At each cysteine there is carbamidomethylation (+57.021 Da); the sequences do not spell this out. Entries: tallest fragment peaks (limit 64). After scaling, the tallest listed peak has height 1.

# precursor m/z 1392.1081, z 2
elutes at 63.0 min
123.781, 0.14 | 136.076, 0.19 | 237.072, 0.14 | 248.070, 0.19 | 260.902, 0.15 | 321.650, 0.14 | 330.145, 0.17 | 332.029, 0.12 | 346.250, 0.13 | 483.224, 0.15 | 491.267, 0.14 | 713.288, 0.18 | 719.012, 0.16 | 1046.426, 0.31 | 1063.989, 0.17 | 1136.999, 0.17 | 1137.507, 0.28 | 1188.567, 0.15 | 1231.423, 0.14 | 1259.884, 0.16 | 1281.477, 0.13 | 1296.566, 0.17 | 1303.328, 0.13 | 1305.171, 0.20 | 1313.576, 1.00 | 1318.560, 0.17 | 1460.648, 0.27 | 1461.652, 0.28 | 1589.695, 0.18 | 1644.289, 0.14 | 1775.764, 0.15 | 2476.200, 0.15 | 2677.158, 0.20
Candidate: YPSYPQSQGWEFPGIGEFQCYDK
Assignment confidence: 0.90
Mods: only the fixed ones | Calculated monoisotopic mass: 2782.2010 Da | Error: +0.2 ppm | Explained intensity: 51% | Cleavages seen: 7 of 22 | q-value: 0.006 | Observed mass: 2782.202 Da
Fragment ions: 136.076 -> imm Y | 330.145 -> b3-18 | 713.288 -> y5 | 1046.426 -> y8 | 1136.999 -> y19^2+ | 1137.507 -> y19^2+ M+1 | 1296.566 -> y11-17 | 1313.576 -> y11 | 1460.648 -> y12 | 1461.652 -> y12 M+1 | 1589.695 -> y13 | 1775.764 -> y14

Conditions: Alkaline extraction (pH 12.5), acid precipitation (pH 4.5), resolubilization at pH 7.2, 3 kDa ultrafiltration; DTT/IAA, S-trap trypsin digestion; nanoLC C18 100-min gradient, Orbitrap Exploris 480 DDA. Sample conditions: organism: Glycine max; material: soybean protein isolate; extract: alkaline extraction, acid precipitation, soluble at pH 7.2, ultrafiltration 3 kDa. Enzyme: trypsin. Data were collected with HCD fragmentation on Orbitrap Exploris 480.